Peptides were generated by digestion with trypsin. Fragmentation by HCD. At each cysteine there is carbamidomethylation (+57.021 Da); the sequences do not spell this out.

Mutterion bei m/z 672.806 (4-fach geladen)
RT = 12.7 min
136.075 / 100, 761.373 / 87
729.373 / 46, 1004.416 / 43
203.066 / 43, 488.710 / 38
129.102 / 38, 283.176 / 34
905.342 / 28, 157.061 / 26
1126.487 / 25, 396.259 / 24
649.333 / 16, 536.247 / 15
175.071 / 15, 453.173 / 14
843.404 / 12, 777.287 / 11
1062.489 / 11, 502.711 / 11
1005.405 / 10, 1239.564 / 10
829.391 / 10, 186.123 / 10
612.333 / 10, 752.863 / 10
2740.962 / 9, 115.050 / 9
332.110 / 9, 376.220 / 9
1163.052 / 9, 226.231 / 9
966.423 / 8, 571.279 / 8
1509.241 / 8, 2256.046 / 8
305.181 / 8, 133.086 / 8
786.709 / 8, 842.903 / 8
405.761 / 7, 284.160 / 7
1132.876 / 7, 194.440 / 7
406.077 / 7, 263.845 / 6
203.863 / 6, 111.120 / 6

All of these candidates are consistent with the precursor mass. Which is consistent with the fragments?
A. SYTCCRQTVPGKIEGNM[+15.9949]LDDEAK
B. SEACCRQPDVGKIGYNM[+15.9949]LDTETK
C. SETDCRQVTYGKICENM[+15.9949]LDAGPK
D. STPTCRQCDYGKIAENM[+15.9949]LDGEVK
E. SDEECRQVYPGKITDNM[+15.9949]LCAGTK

It is E, SDEECRQVYPGKITDNM[+15.9949]LCAGTK.

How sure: 0.99
Annotated peaks:
305.181	y3
376.220	y4
536.247	y5
649.333	y6
1126.487	y10
1239.564	y11
761.373	y14++
842.903	y15++
829.391	y21+++
203.066	b2
332.110	b3
777.287	b6
905.342	b7
453.173	b7++
1004.416	b8
502.711	b8++
129.102	y1-H2O
1062.489	y10-CH4SO
729.373	y14-CH4SO++
752.863	y14-NH3++
175.071	a2
186.123	int(GK)
283.176	int(PGK)
396.259	int(PGKI)
612.333	int(PGKITD)
136.075	imm Y
843.404	y15++ isotope